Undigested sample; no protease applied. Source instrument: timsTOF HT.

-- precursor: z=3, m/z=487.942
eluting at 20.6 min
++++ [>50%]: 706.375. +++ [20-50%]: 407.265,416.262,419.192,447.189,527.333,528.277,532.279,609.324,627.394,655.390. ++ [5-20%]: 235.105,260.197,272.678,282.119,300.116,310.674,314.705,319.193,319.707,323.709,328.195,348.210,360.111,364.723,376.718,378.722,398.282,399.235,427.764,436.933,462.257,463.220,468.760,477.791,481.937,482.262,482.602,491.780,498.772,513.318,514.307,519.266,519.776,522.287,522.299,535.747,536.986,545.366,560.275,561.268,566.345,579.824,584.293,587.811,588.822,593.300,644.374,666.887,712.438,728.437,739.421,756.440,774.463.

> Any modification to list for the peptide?
Yes. What should be reported: acetylation on the N-terminus.

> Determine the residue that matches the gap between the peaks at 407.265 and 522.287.
Delta = 115.022; match: aspartate (D) (residue mass 115.027).

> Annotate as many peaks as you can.
260.197  y2
319.193  b5-18^2+
328.195  b5^2+
378.722  b6^2+
399.235  b3
407.265  y3
447.189  int PSDF
462.257  b8-17^2+
463.220  int SDFL
481.937  p-18^3+
482.262  p-17^3+
514.307  int RKQT
519.266  b9-18^2+
522.287  y4
527.333  b4
528.277  b9^2+
560.275  int PSDFL
593.300  b10-17^2+
609.324  y5
627.394  a5
655.390  b5
666.887  y11^2+
706.375  y6
728.437  a6
756.440  b6

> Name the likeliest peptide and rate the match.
{"(ac)-SLRKQTPSDFLK": "99%"}

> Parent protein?
U6 snRNA-associated Sm-like protein LSm6 (Lsm6, P62313), residues 2 to 13.